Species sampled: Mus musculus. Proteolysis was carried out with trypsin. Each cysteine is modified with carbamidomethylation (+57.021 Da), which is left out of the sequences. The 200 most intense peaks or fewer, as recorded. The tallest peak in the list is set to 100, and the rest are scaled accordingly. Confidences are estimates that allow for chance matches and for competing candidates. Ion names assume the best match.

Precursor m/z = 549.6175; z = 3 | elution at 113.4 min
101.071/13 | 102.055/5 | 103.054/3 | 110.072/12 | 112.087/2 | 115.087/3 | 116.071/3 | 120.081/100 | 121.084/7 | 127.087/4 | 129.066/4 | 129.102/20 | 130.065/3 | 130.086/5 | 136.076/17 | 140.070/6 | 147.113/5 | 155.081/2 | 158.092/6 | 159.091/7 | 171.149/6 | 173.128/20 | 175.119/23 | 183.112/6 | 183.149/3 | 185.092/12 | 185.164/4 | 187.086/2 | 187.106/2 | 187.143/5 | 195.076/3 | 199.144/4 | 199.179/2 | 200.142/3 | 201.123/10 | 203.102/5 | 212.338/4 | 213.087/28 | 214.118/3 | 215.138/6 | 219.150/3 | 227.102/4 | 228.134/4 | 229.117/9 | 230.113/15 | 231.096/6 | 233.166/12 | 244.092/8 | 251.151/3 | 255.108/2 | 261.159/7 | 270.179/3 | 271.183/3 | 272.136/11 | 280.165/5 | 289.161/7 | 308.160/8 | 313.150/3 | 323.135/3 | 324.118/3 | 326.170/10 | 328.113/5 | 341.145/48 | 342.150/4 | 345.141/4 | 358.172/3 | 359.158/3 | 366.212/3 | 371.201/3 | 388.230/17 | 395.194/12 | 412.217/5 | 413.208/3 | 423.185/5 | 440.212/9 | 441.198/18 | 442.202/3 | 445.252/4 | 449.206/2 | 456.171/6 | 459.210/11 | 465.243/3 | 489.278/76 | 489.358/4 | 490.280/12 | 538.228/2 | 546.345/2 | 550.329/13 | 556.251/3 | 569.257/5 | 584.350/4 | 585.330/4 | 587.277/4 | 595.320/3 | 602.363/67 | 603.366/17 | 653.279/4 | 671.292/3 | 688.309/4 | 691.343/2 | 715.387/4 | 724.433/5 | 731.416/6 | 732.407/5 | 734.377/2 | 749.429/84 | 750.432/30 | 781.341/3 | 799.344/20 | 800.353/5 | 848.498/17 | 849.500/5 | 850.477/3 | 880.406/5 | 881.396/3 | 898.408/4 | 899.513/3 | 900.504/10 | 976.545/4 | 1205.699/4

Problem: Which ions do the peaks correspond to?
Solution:
101.07: imm Q
102.06: a1
112.09: imm R-NH3
120.08: imm F
121.08: imm F 13C
158.09: y1-NH3
173.13: internal TV-CO
175.12: y1
183.11: internal TV-H2O
187.14: internal TL-CO
201.12: internal TV
203.10: a2
213.09: b2-H2O
214.12: internal VN
215.14: internal TL
228.13: internal QV
229.12: internal LD
231.10: b2
233.17: internal FL-CO
244.09: internal DQ
261.16: internal FL
272.14: y2-NH3
289.16: y2
326.17: b3-H2O
328.11: internal DPD
341.15: internal PDQ
342.15: internal PDQ 13C
366.21: y6-H2O++
371.20: y3-NH3
388.23: y3
440.21: internal PDQV
441.20: b4-H2O
442.20: b4-H2O 13C
456.17: internal DPDQ
459.21: b4
489.28: y4
490.28: y4 13C
556.25: b5
584.35: y5-H2O
585.33: y5-NH3
587.28: internal PDQVF
602.36: y5
603.37: y5 13C
653.28: b6-H2O
671.29: b6
731.42: y6-H2O
732.41: y6-NH3
749.43: y6
750.43: y6 13C
781.34: b7-H2O
799.34: b7
800.35: b7 13C
848.50: y7
849.50: y7 13C
880.41: b8-H2O
881.40: b8-NH3
898.41: b8
976.55: y8

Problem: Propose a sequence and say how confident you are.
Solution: ETLDPDQVFLTVNR
Est. probability: 99%
Other contenders: none

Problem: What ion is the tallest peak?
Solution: The m/z 120.081 peak is imm F, meaning the immonium ion of phenylalanine.